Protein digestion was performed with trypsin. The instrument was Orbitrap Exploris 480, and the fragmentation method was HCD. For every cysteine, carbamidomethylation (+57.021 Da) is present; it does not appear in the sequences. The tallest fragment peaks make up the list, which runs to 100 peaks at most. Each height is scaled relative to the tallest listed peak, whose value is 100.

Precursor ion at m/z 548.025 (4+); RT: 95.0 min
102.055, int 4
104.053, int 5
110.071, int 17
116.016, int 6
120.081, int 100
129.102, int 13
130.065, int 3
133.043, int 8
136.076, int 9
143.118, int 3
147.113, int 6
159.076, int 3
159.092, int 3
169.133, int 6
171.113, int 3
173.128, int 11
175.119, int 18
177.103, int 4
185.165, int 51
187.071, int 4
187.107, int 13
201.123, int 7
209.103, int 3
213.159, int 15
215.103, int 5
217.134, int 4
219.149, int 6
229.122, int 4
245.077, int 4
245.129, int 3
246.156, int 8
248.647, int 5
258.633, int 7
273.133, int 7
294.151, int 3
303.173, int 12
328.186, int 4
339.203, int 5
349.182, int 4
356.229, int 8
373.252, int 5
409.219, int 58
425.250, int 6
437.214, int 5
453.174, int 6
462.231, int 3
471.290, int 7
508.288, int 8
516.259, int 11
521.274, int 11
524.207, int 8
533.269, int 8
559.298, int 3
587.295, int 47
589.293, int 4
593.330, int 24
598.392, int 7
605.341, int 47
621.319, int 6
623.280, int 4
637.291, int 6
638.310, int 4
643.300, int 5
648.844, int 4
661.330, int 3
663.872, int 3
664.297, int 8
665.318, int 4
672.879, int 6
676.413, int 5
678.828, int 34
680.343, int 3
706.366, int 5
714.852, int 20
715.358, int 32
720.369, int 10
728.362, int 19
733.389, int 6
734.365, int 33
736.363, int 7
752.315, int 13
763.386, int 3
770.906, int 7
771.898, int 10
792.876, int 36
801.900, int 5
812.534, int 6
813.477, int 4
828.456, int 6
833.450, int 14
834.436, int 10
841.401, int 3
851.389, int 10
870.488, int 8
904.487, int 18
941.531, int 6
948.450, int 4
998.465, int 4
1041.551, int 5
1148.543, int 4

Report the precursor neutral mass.
It is 2188.071 Da, since (m/z − 1.00728) × 4 gives that value.

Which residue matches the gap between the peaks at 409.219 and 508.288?
Taking the difference yields 99.069, in agreement with valine (V), residue mass 99.068.

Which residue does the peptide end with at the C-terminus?
Residue: arginine (R).

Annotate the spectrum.
175.119 = y1 +R, 246.156 = y2 +A, 409.219 = y3 +Y, 508.288 = y4 +V, 605.341 = y5 +P, 303.173 = y5^2, 720.369 = y6 +D, 904.487 = y8 +AL, 1041.551 = y9 +H, 521.274 = y9^2, 621.319 = y11^2 +AE, 728.362 = y13^2 +VD, 801.900 = y14^2 +F, 356.229 = b4, 516.259 = b5 +C, 258.633 = b5^2, 587.295 = b6 +A, 294.151 = b6^2, 734.365 = b7 +F, 948.450 = b9 +VD, 1148.543 = b11 +AE, 643.300 = b12^2 +H, 678.828 = b13^2 +A, 792.876 = b15^2 +LD, 841.401 = b16^2 +P, 339.203 = b4-NH3, 559.298 = a6, 706.366 = a7, 143.118 = GI-CO internal, 159.076 = DA-CO internal, 171.113 = GI internal, 187.071 = DA internal, 187.107 = VD-CO internal, 209.103 = HA internal, 215.103 = VD internal, 437.214 = HALD internal, 453.174 = DAEH internal, 102.055 = Imm-E, 110.071 = Imm-H, 120.081 = Imm-F, 133.043 = Imm-C(cam), 136.076 = Imm-Y

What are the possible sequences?
KGGICAFVDAEHALDPVYAR, probability 99%
Probable co-eluting peptide: VLDEPFAGHAVLFAR (3+), giving 213.159 = b2, 328.186 = b3, 676.413 = y6, 813.477 = y7, 870.488 = y8, 941.531 = y9